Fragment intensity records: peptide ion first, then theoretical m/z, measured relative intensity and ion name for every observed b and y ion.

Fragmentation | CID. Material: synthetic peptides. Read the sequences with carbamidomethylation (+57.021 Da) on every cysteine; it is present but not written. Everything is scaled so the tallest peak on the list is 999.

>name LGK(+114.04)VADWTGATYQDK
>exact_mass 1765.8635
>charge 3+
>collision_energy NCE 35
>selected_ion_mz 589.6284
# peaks
Mz: 262.140, y: 80, assignment: y2;
Mz: 277.134, y: 50, assignment: y4++;
Mz: 327.658, y: 40, assignment: y5++;
Mz: 349.695, y: 10, assignment: b6++;
Mz: 363.177, y: 30, assignment: y6++;
Mz: 390.198, y: 80, assignment: y3;
Mz: 391.688, y: 40, assignment: y7++;
Mz: 413.251, y: 110, assignment: b3;
Mz: 442.735, y: 390, assignment: b7++;
Mz: 493.259, y: 999, assignment: b8++;
Mz: 512.319, y: 120, assignment: b4;
Mz: 521.769, y: 260, assignment: b9++;
Mz: 535.251, y: 150, assignment: y9++;
Mz: 553.262, y: 370, assignment: y4;
Mz: 557.288, y: 400, assignment: b10++;
Mz: 583.356, y: 320, assignment: b5;
Mz: 607.812, y: 260, assignment: b11++;
Mz: 628.283, y: 80, assignment: y11++;
Mz: 654.309, y: 390, assignment: y5;
Mz: 677.817, y: 40, assignment: y12++;
Mz: 689.344, y: 90, assignment: b12++;
Mz: 698.383, y: 200, assignment: b6;
Mz: 725.346, y: 250, assignment: y6;
Mz: 753.373, y: 200, assignment: b13++;
Mz: 782.368, y: 909, assignment: y7;
Mz: 798.886, y: 70, assignment: y13++;
Mz: 810.886, y: 340, assignment: b14++;
Mz: 827.397, y: 90, assignment: y14++;
Mz: 883.416, y: 150, assignment: y8;
Mz: 884.462, y: 220, assignment: b7;
Mz: 985.510, y: 80, assignment: b8;
Mz: 1042.532, y: 30, assignment: b9;
Mz: 1113.569, y: 20, assignment: b10

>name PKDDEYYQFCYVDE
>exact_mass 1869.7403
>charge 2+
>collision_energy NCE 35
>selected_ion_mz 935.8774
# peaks
Mz: 263.087, y: 20, assignment: y2;
Mz: 341.182, y: 10, assignment: b3;
Mz: 362.156, y: 40, assignment: y3;
Mz: 456.209, y: 80, assignment: b4;
Mz: 525.219, y: 80, assignment: y4;
Mz: 585.251, y: 150, assignment: b5;
Mz: 593.756, y: 10, assignment: b9++;
Mz: 673.772, y: 50, assignment: b10++;
Mz: 685.250, y: 280, assignment: y5;
Mz: 748.315, y: 529, assignment: b6;
Mz: 755.303, y: 160, assignment: b11++;
Mz: 804.837, y: 360, assignment: b12++;
Mz: 832.318, y: 240, assignment: y6;
Mz: 862.351, y: 999, assignment: b13++;
Mz: 887.351, y: 20, assignment: y13++;
Mz: 911.378, y: 629, assignment: b7;
Mz: 960.377, y: 130, assignment: y7;
Mz: 1039.437, y: 639, assignment: b8;
Mz: 1123.440, y: 160, assignment: y8;
Mz: 1186.505, y: 609, assignment: b9;
Mz: 1286.503, y: 70, assignment: y9;
Mz: 1346.536, y: 310, assignment: b10;
Mz: 1415.546, y: 30, assignment: y10;
Mz: 1509.599, y: 200, assignment: b11;
Mz: 1608.667, y: 80, assignment: b12;
Mz: 1723.694, y: 10, assignment: b13

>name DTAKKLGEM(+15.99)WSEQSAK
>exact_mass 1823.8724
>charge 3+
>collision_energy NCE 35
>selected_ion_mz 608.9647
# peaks
Mz: 217.082, y: 79, assignment: b2;
Mz: 218.150, y: 53, assignment: y2;
Mz: 305.182, y: 79, assignment: y3;
Mz: 357.711, y: 53, assignment: b7++;
Mz: 416.214, y: 105, assignment: b4;
Mz: 418.201, y: 53, assignment: y7++;
Mz: 422.232, y: 53, assignment: b8++;
Mz: 433.241, y: 237, assignment: y4;
Mz: 491.719, y: 105, assignment: y8++;
Mz: 495.750, y: 53, assignment: b9++;
Mz: 544.309, y: 315, assignment: b5;
Mz: 556.240, y: 289, assignment: y9++;
Mz: 562.283, y: 289, assignment: y5;
Mz: 584.751, y: 131, assignment: y10++;
Mz: 588.790, y: 762, assignment: b10++;
Mz: 632.306, y: 105, assignment: b11++;
Mz: 641.293, y: 105, assignment: y11++;
Mz: 649.315, y: 710, assignment: y6;
Mz: 657.393, y: 105, assignment: b6;
Mz: 696.827, y: 210, assignment: b12++;
Mz: 705.340, y: 631, assignment: y12++;
Mz: 714.414, y: 79, assignment: b7;
Mz: 760.856, y: 131, assignment: b13++;
Mz: 769.388, y: 789, assignment: y13++;
Mz: 804.906, y: 999, assignment: y14++;
Mz: 835.394, y: 631, assignment: y7;
Mz: 839.891, y: 158, assignment: b15++;
Mz: 843.457, y: 131, assignment: b8;
Mz: 855.430, y: 26, assignment: y15++;
Mz: 982.430, y: 79, assignment: y8;
Mz: 990.492, y: 26, assignment: b9

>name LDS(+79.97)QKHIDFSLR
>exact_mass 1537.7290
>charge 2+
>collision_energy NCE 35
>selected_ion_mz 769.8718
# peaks
Mz: 288.203, y: 30, assignment: y2;
Mz: 375.235, y: 110, assignment: y3;
Mz: 395.168, y: 40, assignment: b6++;
Mz: 396.117, y: 60, assignment: b3;
Mz: 444.240, y: 20, assignment: y7++;
Mz: 508.288, y: 30, assignment: y8++;
Mz: 509.224, y: 20, assignment: b8++;
Mz: 522.303, y: 649, assignment: y4;
Mz: 524.175, y: 50, assignment: b4;
Mz: 572.317, y: 340, assignment: y9++;
Mz: 582.758, y: 999, assignment: b9++;
Mz: 626.274, y: 30, assignment: b10++;
Mz: 637.330, y: 290, assignment: y5;
Mz: 652.270, y: 100, assignment: b5;
Mz: 655.816, y: 380, assignment: y10++;
Mz: 682.816, y: 10, assignment: b11++;
Mz: 713.330, y: 250, assignment: y11++;
Mz: 750.414, y: 190, assignment: y6;
Mz: 789.329, y: 20, assignment: b6;
Mz: 887.473, y: 529, assignment: y7;
Mz: 902.413, y: 100, assignment: b7;
Mz: 1015.568, y: 80, assignment: y8;
Mz: 1017.440, y: 240, assignment: b8;
Mz: 1143.627, y: 40, assignment: y9;
Mz: 1164.509, y: 30, assignment: b9;
Mz: 1364.625, y: 30, assignment: b11

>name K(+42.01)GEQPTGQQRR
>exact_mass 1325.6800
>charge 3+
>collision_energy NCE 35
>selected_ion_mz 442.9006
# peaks
Mz: 175.119, y: 70, assignment: y1;
Mz: 179.092, y: 10, assignment: b3++;
Mz: 228.134, y: 280, assignment: b2;
Mz: 291.648, y: 60, assignment: b5++;
Mz: 294.172, y: 40, assignment: y4++;
Mz: 322.683, y: 30, assignment: y5++;
Mz: 331.220, y: 30, assignment: y2;
Mz: 342.172, y: 80, assignment: b6++;
Mz: 357.177, y: 180, assignment: b3;
Mz: 370.682, y: 40, assignment: b7++;
Mz: 421.733, y: 999, assignment: y7++;
Mz: 434.712, y: 659, assignment: b8++;
Mz: 485.235, y: 220, assignment: b4;
Mz: 485.762, y: 480, assignment: y8++;
Mz: 498.741, y: 60, assignment: b9++;
Mz: 550.284, y: 879, assignment: y9++;
Mz: 576.791, y: 20, assignment: b10++;
Mz: 578.794, y: 529, assignment: y10++;
Mz: 587.337, y: 60, assignment: y4

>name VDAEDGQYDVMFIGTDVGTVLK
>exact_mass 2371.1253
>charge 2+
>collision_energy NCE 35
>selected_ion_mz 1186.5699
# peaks
Mz: 460.313, y: 20, assignment: y4;
Mz: 517.334, y: 50, assignment: y5;
Mz: 530.209, y: 30, assignment: b5;
Mz: 575.329, y: 10, assignment: y11++;
Mz: 616.403, y: 80, assignment: y6;
Mz: 690.384, y: 20, assignment: y13++;
Mz: 715.289, y: 70, assignment: b7;
Mz: 731.430, y: 60, assignment: y7;
Mz: 829.429, y: 10, assignment: y15++;
Mz: 832.477, y: 80, assignment: y8;
Mz: 878.353, y: 80, assignment: b8;
Mz: 889.499, y: 999, assignment: y9;
Mz: 893.458, y: 20, assignment: y16++;
Mz: 921.969, y: 20, assignment: y17++;
Mz: 979.482, y: 20, assignment: y18++;
Mz: 993.380, y: 120, assignment: b9;
Mz: 1002.583, y: 350, assignment: y10;
Mz: 1044.004, y: 30, assignment: y19++;
Mz: 1079.522, y: 70, assignment: y20++;
Mz: 1092.448, y: 200, assignment: b10;
Mz: 1137.036, y: 40, assignment: y21++;
Mz: 1149.651, y: 519, assignment: y11;
Mz: 1223.489, y: 120, assignment: b11;
Mz: 1280.692, y: 460, assignment: y12;
Mz: 1370.557, y: 130, assignment: b12;
Mz: 1379.760, y: 110, assignment: y13;
Mz: 1483.641, y: 290, assignment: b13;
Mz: 1494.787, y: 170, assignment: y14;
Mz: 1540.662, y: 20, assignment: b14;
Mz: 1641.710, y: 30, assignment: b15;
Mz: 1657.851, y: 130, assignment: y15;
Mz: 1756.737, y: 20, assignment: b16;
Mz: 1785.909, y: 20, assignment: y16;
Mz: 1842.931, y: 40, assignment: y17;
Mz: 1855.805, y: 20, assignment: b17

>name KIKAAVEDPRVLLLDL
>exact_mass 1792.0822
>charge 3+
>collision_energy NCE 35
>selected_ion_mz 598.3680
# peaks
Mz: 247.129, y: 120, assignment: y2;
Mz: 360.213, y: 30, assignment: y3;
Mz: 428.250, y: 60, assignment: b8++;
Mz: 469.805, y: 30, assignment: y8++;
Mz: 473.297, y: 30, assignment: y4;
Mz: 476.777, y: 20, assignment: b9++;
Mz: 554.827, y: 539, assignment: b10++;
Mz: 586.381, y: 20, assignment: y5;
Mz: 660.904, y: 130, assignment: b12++;
Mz: 717.446, y: 340, assignment: b13++;
Mz: 773.988, y: 999, assignment: b14++;
Mz: 776.459, y: 70, assignment: y14++;
Mz: 831.501, y: 999, assignment: b15++;
Mz: 833.001, y: 100, assignment: y15++;
Mz: 841.551, y: 10, assignment: y7;
Mz: 855.493, y: 60, assignment: b8;
Mz: 938.603, y: 30, assignment: y8

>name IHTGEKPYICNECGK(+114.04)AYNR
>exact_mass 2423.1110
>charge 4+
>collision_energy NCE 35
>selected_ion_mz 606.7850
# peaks
Mz: 251.150, y: 190, assignment: b2;
Mz: 289.162, y: 30, assignment: y2;
Mz: 333.682, y: 20, assignment: b6++;
Mz: 352.198, y: 30, assignment: b3;
Mz: 371.170, y: 10, assignment: y8+++;
Mz: 383.204, y: 30, assignment: y5++;
Mz: 411.714, y: 50, assignment: y6++;
Mz: 452.225, y: 160, assignment: y3;
Mz: 463.740, y: 20, assignment: b8++;
Mz: 481.563, y: 20, assignment: b12+++;
Mz: 491.730, y: 80, assignment: y7++;
Mz: 520.282, y: 40, assignment: b9++;
Mz: 523.262, y: 270, assignment: y4;
Mz: 534.906, y: 20, assignment: b13+++;
Mz: 538.262, y: 20, assignment: b5;
Mz: 553.913, y: 20, assignment: b14+++;
Mz: 554.577, y: 10, assignment: y12+++;
Mz: 556.251, y: 20, assignment: y8++;
Mz: 586.928, y: 140, assignment: y13+++;
Mz: 629.626, y: 20, assignment: y14+++;
Mz: 634.626, y: 20, assignment: b15+++;
Mz: 657.319, y: 30, assignment: b11++;
Mz: 658.305, y: 20, assignment: b16+++;
Mz: 666.357, y: 20, assignment: b6;
Mz: 672.640, y: 20, assignment: y15+++;
Mz: 691.647, y: 210, assignment: y16+++;
Mz: 693.288, y: 50, assignment: y10++;
Mz: 712.659, y: 80, assignment: b17+++;
Mz: 721.840, y: 40, assignment: b12++;
Mz: 725.330, y: 999, assignment: y17+++;
Mz: 749.830, y: 20, assignment: y11++;
Mz: 750.674, y: 30, assignment: b18+++;
Mz: 765.400, y: 80, assignment: y5;
Mz: 771.016, y: 60, assignment: y18+++;
Mz: 801.856, y: 30, assignment: b13++;
Mz: 822.422, y: 110, assignment: y6;
Mz: 830.366, y: 110, assignment: b14++;
Mz: 831.362, y: 70, assignment: y12++;
Mz: 879.888, y: 40, assignment: y13++;
Mz: 943.935, y: 20, assignment: y14++;
Mz: 982.452, y: 20, assignment: y7